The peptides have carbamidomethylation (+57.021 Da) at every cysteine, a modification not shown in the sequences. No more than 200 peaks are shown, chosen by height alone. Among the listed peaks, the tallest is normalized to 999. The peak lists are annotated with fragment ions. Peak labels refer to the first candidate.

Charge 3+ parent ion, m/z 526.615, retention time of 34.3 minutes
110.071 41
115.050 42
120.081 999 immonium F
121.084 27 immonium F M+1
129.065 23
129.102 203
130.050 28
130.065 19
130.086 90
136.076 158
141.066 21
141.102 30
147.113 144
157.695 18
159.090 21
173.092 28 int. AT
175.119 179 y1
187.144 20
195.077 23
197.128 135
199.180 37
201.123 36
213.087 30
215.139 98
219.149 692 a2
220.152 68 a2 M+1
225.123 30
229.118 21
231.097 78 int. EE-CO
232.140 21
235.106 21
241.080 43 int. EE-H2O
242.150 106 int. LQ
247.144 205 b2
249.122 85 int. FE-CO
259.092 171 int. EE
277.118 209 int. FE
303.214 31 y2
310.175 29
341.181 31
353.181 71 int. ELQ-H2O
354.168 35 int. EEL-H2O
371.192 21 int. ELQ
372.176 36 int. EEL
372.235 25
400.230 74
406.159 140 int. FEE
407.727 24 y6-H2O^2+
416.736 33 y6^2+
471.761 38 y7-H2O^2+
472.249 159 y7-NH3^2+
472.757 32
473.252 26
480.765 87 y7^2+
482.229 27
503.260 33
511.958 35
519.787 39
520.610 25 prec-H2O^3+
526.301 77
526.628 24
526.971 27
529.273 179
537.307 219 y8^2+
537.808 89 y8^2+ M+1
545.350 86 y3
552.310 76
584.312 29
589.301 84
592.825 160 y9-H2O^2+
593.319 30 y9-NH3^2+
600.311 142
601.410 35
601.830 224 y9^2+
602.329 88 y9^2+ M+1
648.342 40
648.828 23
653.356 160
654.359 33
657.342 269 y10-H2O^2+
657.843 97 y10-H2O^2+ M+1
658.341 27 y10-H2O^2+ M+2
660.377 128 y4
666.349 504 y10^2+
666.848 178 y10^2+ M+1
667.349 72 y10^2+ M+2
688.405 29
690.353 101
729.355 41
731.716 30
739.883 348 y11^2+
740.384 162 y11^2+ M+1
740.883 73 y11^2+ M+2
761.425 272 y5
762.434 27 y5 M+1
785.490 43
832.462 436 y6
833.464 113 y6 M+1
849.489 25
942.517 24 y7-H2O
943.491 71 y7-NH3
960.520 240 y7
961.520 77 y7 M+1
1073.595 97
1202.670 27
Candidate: VFEELQATDK(+114.04)KR
Match confidence: 70%
Alternatives: VFEELQATDKK(+114.04)R - 25%
Source protein: Nuclear pore complex protein Nup107 (Nup107, Q8BH74)
Location: 493-504
Taxon: Mus musculus

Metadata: The origin of the sample is Mus musculus. Conditions of this sample: material: macrophages; treatment: interleukin-4; extract: K-ε-GG ubiquitin remnant peptide enrichment. The proteins were cleaved with trypsin. Tandem mass spectra were obtained on Q Exactive by means of HCD fragmentation.